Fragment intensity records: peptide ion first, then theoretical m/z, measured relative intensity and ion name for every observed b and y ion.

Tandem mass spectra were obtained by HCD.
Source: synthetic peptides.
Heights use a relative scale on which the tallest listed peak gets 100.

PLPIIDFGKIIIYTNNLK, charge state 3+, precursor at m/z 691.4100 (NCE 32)
147.113 8 y1
211.144 100 b2
260.197 7 y2
308.197 4 b3
374.240 6 y3
376.701 1 y6 2+
421.281 3 b4
488.283 8 y4
534.365 2 b5
589.330 26 y5
610.374 2 y10 2+
638.885 3 y11 2+
649.392 1 b6
712.419 11 y12 2+
752.394 58 y6
769.932 11 y13 2+
796.460 1 b7
826.475 40 y14 2+
865.478 53 y7
883.017 11 y15 2+
931.543 88 y16 2+
978.562 43 y8
981.577 4 b9
988.085 4 y17 2+
1091.646 24 y9
1094.661 3 b10
1219.741 3 y10
1276.762 10 y11
1423.831 6 y12
1538.858 6 y13
1651.942 2 y14

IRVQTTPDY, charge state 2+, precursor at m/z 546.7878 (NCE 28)
182.081 18 y1
270.192 3 b2
297.108 7 y2
350.211 1 b6 2+
369.261 1 b3
394.161 92 y3
495.209 6 y4
497.319 10 b4
598.367 10 b5
699.415 100 b6
911.495 32 b8

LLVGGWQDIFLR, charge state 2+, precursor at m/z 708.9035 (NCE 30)
175.119 10 y1
227.175 87 b2
288.203 6 y2
326.244 5 b3
383.265 3 b4
435.271 18 y3
440.287 1 b5
489.264 4 y7 2+
517.775 1 y8 2+
546.285 3 y9 2+
548.355 14 y4
595.819 17 y10 2+
626.366 2 b6
652.362 2 y11 2+
663.382 21 y5
791.441 32 y6
869.452 2 b8
977.520 14 y7
1034.542 24 y8
1091.563 100 y9
1190.632 59 y10
1303.716 4 y11

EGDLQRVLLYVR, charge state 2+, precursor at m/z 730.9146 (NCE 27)
175.119 31 y1
274.187 4 y2
302.098 3 b3
415.182 1 b4
437.251 6 y3
456.251 1 b8 2+
459.798 1 y7 2+
512.793 2 b9 2+
523.827 2 y8 2+
550.335 6 y4
580.369 100 y9 2+
594.325 4 b10 2+
637.883 6 y10 2+
643.859 2 b11 2+
663.419 7 y5
666.393 68 y11 2+
762.487 8 y6
798.410 2 b7
911.495 4 b8
1024.579 8 b9
1187.642 7 b10
1286.710 13 b11

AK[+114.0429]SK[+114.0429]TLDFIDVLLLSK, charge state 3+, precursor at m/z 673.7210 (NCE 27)
147.113 3 y1
234.145 13 y2
314.182 14 b2
347.229 11 y3
372.704 2 b5 2+
401.214 3 b3
429.246 8 b6 2+
450.792 4 y8 2+
460.313 14 y4
486.759 17 b7 2+
524.326 4 y9 2+
560.293 33 b8 2+
573.397 21 y5
616.835 15 b9 2+
643.352 5 b4
672.465 20 y6
674.349 22 b10 2+
723.883 9 b11 2+
744.400 7 b5
780.425 6 b12 2+
787.492 100 y7
809.974 2 y13 2+
836.967 4 b13 2+
853.490 11 y14 2+
857.484 9 b6
893.509 3 b14 2+
900.576 38 y8
972.511 12 b7
1047.645 20 y9
1119.579 14 b8
1162.672 20 y10
1232.663 1 b9
1275.756 3 y11
1376.804 2 y12